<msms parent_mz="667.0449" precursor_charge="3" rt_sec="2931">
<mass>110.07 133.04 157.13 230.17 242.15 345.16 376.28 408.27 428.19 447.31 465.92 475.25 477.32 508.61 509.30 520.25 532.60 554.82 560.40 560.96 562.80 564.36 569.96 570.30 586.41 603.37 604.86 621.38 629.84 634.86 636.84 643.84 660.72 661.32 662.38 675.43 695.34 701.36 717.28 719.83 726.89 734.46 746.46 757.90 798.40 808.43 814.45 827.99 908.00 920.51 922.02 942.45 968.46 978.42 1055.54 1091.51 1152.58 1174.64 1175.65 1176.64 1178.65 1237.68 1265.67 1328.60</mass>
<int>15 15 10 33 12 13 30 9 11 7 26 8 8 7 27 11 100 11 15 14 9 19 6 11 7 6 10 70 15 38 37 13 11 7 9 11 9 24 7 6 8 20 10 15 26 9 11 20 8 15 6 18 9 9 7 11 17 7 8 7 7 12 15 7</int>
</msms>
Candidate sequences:
* ALC(cam)PSRQEPLLIGSTK(tmt): 0.99
Modified residues: carbamidomethylation on C3 and a TMT 6/10/11-plex tag on K16
Chemical formula: C84[13C]4H152N23[15N]O26S
Calculated mass: 1998.1135 Da
Precursor error: -0.3 ppm
Backbone bonds with an ion: 10 of 15
Order not fixed by the main ion series: A1-L2, P4-E8
Fragment matches:
mz,ion
621.38,y4
230.17,tag ion
376.28,y1
734.46,y5
827.99,y13++
564.36,y3
942.45,b8
1152.58,b10
133.04,C(cam) immonium
1265.67,b11
345.16,b3
520.25,b9++
157.13,a2
695.34,PSRQEP internal
477.32,y2
908.00,y14++
603.37,y4-H2O

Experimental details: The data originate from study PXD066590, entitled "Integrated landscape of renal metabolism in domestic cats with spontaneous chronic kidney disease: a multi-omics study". Species of origin: Felis catus. Recorded for this sample: material: kidney medulla. Proteins were subjected to digestion with trypsin. Spectra were acquired on Orbitrap Fusion Lumos.